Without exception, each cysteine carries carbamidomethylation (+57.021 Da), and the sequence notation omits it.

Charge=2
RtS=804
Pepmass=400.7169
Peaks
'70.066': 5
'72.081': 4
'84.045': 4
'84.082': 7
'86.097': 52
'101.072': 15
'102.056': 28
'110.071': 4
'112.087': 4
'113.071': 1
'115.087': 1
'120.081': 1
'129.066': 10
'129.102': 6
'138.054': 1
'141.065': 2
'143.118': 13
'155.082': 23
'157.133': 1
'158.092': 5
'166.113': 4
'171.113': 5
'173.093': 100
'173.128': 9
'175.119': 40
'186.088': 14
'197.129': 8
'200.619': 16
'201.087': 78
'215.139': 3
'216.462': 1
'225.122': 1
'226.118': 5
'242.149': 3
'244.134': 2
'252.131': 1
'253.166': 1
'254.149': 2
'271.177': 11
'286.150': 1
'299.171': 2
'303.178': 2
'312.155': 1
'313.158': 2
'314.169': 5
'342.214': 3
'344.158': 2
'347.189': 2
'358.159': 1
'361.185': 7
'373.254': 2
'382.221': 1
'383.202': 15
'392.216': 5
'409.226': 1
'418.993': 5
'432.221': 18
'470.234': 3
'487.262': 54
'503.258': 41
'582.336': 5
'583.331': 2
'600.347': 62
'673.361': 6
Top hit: AELSPQR, likely, 80%
What each peak is:
imm(P): 70.066
imm(E-H2O): 84.045
imm(L/I): 86.097
imm(Q): 101.072
imm(E): 102.056
imm(R-NH3): 112.087
y1-NH3: 158.092
a2: 173.093
y1: 175.119
b2: 201.087
internal PQ: 226.118
y4++: 244.134
y2-NH3: 286.150
y2: 303.178
b3: 314.169
y3-H2O: 382.221
y3-NH3: 383.202
y4-NH3: 470.234
y4: 487.262
y5-H2O: 582.336
y5: 600.347

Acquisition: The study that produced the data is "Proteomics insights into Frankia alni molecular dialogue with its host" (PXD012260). Species of origin: Frankia alni ACN14a. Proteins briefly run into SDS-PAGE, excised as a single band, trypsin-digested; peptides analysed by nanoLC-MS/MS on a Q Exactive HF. Recorded for this sample: strain: ACN14a. Proteins were digested with trypsin.